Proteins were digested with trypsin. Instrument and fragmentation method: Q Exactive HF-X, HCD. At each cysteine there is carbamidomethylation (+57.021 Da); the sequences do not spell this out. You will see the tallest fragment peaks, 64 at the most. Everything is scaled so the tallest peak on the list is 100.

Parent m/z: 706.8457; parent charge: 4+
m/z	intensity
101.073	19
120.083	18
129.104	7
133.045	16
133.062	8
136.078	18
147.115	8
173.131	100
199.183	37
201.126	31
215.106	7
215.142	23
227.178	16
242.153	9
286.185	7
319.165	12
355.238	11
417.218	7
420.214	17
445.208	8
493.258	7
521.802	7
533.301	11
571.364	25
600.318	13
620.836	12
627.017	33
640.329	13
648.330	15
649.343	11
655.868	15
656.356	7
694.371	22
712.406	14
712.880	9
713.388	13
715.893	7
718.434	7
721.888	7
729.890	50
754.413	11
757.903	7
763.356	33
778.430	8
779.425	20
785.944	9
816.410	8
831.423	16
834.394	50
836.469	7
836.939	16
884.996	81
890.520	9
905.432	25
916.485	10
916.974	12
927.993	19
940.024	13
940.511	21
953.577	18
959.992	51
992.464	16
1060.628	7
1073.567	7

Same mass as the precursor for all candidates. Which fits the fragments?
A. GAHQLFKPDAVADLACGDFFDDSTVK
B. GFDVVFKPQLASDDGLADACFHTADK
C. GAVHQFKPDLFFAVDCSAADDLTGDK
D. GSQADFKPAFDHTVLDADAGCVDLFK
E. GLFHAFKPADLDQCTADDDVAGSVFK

Option C: GAVHQFKPDLFFAVDCSAADDLTGDK. Matched b and y ions stand at 1 for A, 1 for B, 16 for C, 1 for D and 2 for E.

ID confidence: 99%
Identified fragments: a_2 101.073, F immonium 120.083, y_1-H2O 129.104, C(cam) immonium 133.045, y_1 147.115, y_3 319.165, y_4 420.214, b_5 493.258, y_5 533.301, b_11 2+ 620.836, b_6 640.329, y_6 648.330, b_12 2+ 694.371, b_13 2+ 729.890, y_7 763.356, b_14 2+ 779.425, y_8 834.394, b_15 2+ 836.939, y_9 905.432, y_10 992.464
Likely interfering peptide: SISGIM(ox)MGEHGLTAFPVLSR, charge 3, m/z 707.04; its peaks: b_2 201.126, y_5 571.364, y_6 718.434, y_8 890.520, y_10 1060.628